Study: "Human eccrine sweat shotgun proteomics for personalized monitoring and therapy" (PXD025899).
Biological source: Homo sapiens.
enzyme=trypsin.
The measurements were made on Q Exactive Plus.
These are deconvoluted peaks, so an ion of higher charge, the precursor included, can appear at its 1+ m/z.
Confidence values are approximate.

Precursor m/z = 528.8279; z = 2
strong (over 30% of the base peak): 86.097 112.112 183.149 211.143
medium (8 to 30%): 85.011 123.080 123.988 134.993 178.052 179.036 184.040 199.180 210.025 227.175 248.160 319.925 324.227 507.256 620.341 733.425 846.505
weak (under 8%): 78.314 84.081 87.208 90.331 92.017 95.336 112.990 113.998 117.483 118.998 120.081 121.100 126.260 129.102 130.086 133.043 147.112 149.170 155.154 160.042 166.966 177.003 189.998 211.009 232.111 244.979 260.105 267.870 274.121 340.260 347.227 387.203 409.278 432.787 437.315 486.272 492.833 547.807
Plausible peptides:
1. [+26.0157]-LALILC[+57.0215]VTK, probability 85%
Modifications: an acetaldehyde adduct on the N-terminus and carbamidomethylation on C6; Calculated monoisotopic mass: 1055.6413 Da; Explained intensity: 70%; Protein: Caspase-14 (CASP14, P31944); Protein positions: 19-27; Residues whose order the peaks leave open: L1-A2
Assignments:
  84.08 imm K-NH3
  86.10 imm L/I
  112.11 a1
  129.10 y1-H2O
  130.09 y1-NH3
  133.04 imm C(cam)
  147.11 y1
  183.15 a2
  199.18 int LI-CO
  211.14 b2
  227.18 int LI
  232.11 int C[+57.0215]V-CO
  248.16 y2
  260.11 int C[+57.0215]V
  274.12 int LC[+57.0215]
  324.23 b3
  340.26 int LIL
  347.23 y3
  387.20 int ILC[+57.0215]
  437.32 b4
  486.27 int ILC[+57.0215]V
  507.26 y4
  620.34 y5
  733.43 y6
  846.51 y7